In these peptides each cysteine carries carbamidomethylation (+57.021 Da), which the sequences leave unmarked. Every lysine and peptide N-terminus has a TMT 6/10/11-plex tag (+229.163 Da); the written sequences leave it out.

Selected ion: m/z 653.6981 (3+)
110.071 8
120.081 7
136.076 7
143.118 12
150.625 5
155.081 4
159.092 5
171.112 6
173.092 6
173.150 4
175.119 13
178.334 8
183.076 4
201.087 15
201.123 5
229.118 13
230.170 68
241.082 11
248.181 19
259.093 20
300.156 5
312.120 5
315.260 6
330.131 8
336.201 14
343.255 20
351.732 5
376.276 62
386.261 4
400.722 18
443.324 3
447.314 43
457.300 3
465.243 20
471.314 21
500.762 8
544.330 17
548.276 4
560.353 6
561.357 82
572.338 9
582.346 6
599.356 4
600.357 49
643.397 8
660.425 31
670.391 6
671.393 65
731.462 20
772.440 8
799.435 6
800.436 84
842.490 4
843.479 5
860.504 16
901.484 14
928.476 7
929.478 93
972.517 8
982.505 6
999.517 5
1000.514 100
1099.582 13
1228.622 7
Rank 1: LQEAEEAVEAVNAK
Confidence: 99%
Other possibilities: none
Matched intensity: 83%; Bond coverage: 13 of 13; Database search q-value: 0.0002; Measured neutral mass: 1958.072 Da
Explained peaks:
AV-CO internal 143.118
AV internal 171.112
EA-CO internal 173.092
EA-H2O internal 183.076
EA internal 201.087
VE-CO internal 201.123
VE internal 229.118
cleaved tag 230.170
EE-H2O internal 241.082
EE internal 259.093
EAV internal 300.156
EAE-H2O internal 312.120
a1+ 315.260
EAE internal 330.131
b1+ 343.255
y1+ 376.276
y2+ 447.314
b2+ 471.314
y3-NH3+ 544.330
y3+ 561.357
b3-H2O+ 582.346
b3+ 600.357
y4-NH3+ 643.397
y4+ 660.425
b4+ 671.393
y5+ 731.462
a5+ 772.440
b5+ 800.436
y6-H2O+ 842.490
y6-NH3+ 843.479
y6+ 860.504
a6+ 901.484
b6+ 929.478
a7+ 972.517
b7-H2O+ 982.505
b7+ 1000.514
b8+ 1099.582
b9+ 1228.622

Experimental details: The sample material stems from Homo sapiens. Conditions of this sample: material: lower extremity artery. Digestion was done with trypsin. Mass spectrometer TripleTOF 5600, fragmentation HCD.